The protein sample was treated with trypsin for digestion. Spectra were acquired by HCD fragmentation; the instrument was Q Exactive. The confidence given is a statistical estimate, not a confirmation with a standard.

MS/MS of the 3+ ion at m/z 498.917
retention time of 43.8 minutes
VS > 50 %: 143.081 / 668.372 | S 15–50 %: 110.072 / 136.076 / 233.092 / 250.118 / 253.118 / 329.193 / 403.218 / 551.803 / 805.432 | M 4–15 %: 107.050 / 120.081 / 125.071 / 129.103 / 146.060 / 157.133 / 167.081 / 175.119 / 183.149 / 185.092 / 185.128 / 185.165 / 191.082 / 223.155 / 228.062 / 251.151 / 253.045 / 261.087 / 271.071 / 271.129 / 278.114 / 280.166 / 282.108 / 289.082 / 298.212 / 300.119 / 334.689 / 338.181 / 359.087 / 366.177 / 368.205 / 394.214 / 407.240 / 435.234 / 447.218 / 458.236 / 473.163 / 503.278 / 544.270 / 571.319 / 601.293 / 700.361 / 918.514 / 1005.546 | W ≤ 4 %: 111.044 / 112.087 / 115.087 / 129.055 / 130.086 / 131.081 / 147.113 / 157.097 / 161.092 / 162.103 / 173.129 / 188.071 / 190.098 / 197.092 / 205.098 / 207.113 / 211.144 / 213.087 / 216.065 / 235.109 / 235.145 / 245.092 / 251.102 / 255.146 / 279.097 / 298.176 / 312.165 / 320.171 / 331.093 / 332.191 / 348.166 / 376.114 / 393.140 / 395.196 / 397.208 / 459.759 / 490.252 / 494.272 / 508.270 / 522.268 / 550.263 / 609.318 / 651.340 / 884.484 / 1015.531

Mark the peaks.
175.119  y1 +R
329.193  y3 +GP
458.236  y4 +E
571.319  y5 +L
668.372  y6 +P
334.689  y6^2
805.432  y7 +H
403.218  y7^2
918.514  y8 +L
459.759  y8^2
1005.546  y9 +S
503.278  y9^2
551.803  y10^2 +P
368.205  y10^3
609.318  y11^2 +D
278.114  b2 +NY
393.140  b3 +D
255.146  y2-NH3
312.165  y3-NH3
651.340  y6-NH3
394.214  y7-H2O^2
494.272  y9-H2O^2
261.087  b2-NH3
376.114  b3-NH3
473.163  b4-NH3
250.118  a2
157.097  PS-CO internal
167.081  PS-H2O internal
183.149  PL-CO internal
185.092  PS internal
211.144  PL internal
213.087  DP internal
223.155  LH-CO internal
251.102  YD-CO internal
251.151  LH internal
279.097  YD internal
280.166  PSL-H2O internal
282.108  DPS-H2O internal
298.176  PSL internal
300.119  DPS internal
320.171  SLH-H2O internal
338.181  SLH internal
397.208  PLEG internal
435.234  PSLH internal
110.072  imm H
112.087  imm R-NH3
136.076  imm Y

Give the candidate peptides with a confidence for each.
#1 NYDPSLHPLEGPR (high, 99%)